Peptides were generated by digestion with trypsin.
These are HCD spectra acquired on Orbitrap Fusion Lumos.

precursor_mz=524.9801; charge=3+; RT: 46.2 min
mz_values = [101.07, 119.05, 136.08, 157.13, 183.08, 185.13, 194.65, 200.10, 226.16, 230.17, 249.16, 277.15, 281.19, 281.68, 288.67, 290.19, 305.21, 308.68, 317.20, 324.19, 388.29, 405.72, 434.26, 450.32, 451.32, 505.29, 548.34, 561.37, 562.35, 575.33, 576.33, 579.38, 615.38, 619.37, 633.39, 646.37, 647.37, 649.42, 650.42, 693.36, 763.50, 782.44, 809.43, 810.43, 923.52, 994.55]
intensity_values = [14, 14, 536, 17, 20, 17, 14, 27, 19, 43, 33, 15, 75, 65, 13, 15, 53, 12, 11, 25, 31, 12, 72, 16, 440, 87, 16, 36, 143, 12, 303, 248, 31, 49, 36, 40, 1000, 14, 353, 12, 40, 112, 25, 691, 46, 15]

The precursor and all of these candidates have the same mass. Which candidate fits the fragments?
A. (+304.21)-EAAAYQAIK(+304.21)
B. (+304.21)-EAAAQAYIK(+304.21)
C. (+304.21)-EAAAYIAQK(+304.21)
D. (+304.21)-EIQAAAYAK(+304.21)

Which one? C, (+304.21)-EAAAYIAQK(+304.21). Ion matches (b and y): 8 for A, 6 for B, 13 for C and 3 for D.

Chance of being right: 99%
Ion assignments:
451.32	y1
226.16	y1(2+)
579.38	y2
290.19	y2(2+)
650.42	y3
763.50	y4
434.26	b1
505.29	b2
576.33	b3
647.37	b4
810.43	b5
923.52	b6
994.55	b7
561.37	y2-H2O
562.35	y2-NH3
281.68	y2-NH3(2+)
633.39	y3-NH3
317.20	y3-NH3(2+)
548.34	a3
619.37	a4
782.44	a5
157.13	internal IA-CO
185.13	internal IA
200.10	internal AQ
249.16	internal YI-CO
277.15	internal YI
101.07	imm. Q
136.08	imm. Y
305.21	whole tag